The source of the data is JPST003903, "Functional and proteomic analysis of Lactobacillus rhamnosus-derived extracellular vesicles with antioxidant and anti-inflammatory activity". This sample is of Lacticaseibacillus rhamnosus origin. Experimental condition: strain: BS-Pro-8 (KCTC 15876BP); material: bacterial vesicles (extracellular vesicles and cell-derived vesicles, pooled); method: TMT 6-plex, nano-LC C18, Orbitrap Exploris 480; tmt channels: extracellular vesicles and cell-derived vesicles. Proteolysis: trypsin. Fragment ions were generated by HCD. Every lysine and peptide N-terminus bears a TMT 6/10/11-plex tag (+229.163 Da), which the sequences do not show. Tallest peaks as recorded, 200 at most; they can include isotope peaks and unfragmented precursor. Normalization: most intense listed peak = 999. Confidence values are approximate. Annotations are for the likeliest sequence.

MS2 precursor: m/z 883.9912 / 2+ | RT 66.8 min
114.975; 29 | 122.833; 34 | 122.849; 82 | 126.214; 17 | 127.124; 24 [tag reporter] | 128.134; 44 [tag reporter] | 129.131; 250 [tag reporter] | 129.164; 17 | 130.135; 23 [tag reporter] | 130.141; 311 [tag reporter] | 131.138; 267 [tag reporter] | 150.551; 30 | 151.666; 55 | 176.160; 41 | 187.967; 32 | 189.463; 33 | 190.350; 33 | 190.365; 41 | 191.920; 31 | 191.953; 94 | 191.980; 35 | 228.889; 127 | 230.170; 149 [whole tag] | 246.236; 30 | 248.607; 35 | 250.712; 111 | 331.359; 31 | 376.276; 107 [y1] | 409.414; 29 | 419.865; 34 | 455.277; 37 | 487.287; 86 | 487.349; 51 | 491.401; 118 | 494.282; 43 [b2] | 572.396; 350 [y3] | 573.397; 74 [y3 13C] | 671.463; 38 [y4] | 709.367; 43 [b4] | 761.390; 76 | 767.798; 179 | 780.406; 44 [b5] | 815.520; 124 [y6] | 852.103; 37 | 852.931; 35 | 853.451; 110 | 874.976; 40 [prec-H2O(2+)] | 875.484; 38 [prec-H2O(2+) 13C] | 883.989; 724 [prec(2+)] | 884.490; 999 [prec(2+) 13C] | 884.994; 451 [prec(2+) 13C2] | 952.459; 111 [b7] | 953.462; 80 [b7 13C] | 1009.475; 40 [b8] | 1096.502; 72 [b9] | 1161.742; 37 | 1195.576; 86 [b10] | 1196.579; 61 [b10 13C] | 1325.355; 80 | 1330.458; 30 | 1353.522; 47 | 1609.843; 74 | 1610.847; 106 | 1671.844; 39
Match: YTSQAGN[+0.9840]GSVPVK
Estimated probability: 99%
Could also be: none in contention
Mods: deamidation on N7
Precursor mass error: +3.5 ppm
Bond coverage: 8 of 12
Observed mass: 1765.968 Da
Residues whose order the peaks leave open: Y1-T2, S3-Q4, G6-N7, P11-V12